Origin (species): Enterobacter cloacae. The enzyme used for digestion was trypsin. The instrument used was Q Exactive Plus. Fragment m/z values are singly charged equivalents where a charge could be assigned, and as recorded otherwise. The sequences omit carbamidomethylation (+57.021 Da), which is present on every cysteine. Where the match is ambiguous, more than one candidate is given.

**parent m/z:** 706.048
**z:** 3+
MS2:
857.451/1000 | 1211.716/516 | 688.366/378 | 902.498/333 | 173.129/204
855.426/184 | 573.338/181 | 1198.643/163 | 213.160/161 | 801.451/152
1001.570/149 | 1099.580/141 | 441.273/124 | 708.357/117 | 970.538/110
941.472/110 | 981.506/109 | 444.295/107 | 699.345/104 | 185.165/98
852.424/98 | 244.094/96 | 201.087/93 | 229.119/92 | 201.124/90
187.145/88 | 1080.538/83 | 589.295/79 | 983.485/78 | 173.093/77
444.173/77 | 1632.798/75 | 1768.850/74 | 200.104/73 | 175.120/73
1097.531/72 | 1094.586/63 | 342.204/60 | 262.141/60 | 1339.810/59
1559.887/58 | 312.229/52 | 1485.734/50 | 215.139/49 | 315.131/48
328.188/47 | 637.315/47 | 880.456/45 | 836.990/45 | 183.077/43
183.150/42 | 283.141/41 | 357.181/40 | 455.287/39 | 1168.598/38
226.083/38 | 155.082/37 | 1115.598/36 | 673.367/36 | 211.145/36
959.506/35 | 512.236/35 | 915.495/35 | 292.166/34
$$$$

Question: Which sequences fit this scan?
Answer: AENELGYKPIVTLDEGIVR [very high, 99%]

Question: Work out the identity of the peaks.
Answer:
175.120	y1
444.295	y4
573.338	y5
688.366	y6
801.451	y7
902.498	y8
1001.570	y9
1211.716	y11
1339.810	y12
1559.887	y14
836.990	y15^2+
201.087	b2
315.131	b3
444.173	b4
183.077	b2-H2O
173.093	a2
357.181	int. NEL